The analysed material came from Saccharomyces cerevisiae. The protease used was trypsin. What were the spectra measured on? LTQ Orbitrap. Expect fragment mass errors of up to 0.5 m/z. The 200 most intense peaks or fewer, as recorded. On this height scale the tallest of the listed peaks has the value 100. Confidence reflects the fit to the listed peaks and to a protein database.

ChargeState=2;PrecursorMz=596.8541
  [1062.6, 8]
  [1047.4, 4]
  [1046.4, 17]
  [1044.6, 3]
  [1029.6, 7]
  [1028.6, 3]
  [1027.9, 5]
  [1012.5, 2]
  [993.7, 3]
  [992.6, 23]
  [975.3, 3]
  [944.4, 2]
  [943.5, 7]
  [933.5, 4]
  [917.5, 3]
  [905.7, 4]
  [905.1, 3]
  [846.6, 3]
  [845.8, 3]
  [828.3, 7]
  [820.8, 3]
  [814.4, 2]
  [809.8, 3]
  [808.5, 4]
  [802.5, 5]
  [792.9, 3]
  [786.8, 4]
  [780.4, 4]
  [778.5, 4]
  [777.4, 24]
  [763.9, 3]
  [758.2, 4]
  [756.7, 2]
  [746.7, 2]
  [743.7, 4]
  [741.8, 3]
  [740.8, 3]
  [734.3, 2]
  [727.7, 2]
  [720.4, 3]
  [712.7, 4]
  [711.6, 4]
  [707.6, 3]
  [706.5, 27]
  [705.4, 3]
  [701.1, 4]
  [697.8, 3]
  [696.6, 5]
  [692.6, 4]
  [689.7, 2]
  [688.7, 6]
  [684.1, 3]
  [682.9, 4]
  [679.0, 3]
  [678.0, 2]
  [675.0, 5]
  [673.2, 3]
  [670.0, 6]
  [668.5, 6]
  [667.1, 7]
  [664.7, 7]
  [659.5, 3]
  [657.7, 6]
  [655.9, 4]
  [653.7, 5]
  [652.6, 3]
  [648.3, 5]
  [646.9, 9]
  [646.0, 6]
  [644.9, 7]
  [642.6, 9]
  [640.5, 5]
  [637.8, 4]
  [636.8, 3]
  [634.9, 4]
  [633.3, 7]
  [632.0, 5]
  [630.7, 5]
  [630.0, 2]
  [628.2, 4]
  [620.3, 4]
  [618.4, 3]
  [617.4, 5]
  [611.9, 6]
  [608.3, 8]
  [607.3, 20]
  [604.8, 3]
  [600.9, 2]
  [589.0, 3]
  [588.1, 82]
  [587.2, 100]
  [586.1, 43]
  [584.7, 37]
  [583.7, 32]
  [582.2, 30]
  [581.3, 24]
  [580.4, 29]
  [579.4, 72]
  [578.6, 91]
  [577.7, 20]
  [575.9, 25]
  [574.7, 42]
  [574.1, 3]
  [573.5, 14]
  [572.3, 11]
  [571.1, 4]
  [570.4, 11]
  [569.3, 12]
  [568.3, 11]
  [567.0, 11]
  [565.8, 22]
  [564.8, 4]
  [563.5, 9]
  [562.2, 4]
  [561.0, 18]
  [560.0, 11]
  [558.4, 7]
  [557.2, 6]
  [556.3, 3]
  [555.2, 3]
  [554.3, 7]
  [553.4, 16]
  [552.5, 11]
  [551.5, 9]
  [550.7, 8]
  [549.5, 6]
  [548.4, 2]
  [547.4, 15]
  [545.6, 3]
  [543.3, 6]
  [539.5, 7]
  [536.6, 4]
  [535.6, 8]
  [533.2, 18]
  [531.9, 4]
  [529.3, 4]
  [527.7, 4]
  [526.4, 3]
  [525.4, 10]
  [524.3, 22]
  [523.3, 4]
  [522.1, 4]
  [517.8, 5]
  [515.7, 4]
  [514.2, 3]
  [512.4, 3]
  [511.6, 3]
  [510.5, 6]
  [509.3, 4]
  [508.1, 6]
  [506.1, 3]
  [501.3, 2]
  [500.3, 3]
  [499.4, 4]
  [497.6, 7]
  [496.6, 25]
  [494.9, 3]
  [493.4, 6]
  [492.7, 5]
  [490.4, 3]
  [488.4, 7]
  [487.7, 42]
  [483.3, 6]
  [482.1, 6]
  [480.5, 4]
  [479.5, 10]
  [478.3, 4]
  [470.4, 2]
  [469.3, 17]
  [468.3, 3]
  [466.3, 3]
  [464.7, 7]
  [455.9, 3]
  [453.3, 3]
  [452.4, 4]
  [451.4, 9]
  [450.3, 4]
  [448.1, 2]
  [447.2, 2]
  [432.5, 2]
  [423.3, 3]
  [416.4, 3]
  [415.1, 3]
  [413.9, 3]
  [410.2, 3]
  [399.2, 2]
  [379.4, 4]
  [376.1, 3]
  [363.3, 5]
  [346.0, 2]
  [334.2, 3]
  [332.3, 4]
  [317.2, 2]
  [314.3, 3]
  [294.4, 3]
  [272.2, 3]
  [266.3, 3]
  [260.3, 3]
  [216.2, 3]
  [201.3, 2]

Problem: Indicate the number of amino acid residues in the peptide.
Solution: Residue count: 11.

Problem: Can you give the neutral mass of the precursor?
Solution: The expression (m/z − 1.00728) × 2 evaluates to 1191.694 Da.

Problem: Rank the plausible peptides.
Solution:
1. VTSQAVNNLIK[+6.0201], 99%

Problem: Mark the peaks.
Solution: 266.3: y2 | 399.2: b4-NH3 | 547.4: y10^2+ | 568.3: b6-H2O | 569.3: b6-NH3 | 607.3: y5 | 608.3: y5 13C | 706.5: y6 | 707.6: y6 13C | 777.4: y7 | 778.5: y7 13C | 814.4: b8 | 992.6: y9 | 993.7: y9 13C

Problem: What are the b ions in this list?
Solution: b8.

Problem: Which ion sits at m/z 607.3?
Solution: The signal at m/z 607.3 corresponds to y5, namely the last 5 residues (NNLIK), charge 1+.

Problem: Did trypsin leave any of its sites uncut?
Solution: Zero.

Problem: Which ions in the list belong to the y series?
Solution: y2, y5, y6, y7, y9 and y10.